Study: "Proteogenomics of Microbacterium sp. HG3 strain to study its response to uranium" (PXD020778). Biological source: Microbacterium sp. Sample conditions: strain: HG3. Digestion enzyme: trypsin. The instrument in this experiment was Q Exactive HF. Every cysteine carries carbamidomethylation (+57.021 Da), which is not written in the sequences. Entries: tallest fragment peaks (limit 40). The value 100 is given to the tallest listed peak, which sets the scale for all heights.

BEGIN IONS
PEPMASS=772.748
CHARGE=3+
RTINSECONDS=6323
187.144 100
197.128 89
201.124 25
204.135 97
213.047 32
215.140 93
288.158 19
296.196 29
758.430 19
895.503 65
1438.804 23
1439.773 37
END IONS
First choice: LTVSTGYGVAELMVHGAVDLVGK
P(correct): 0.60
Neutral mass: 2315.222 Da
Peak assignments: 187.144 -> a2; 204.135 -> y2; 215.140 -> b2; 197.128 -> b2-18; 895.503 -> y9; 296.196 -> b3-18; 201.124 -> internal-TV; 758.430 -> y8; 288.158 -> internal-TVS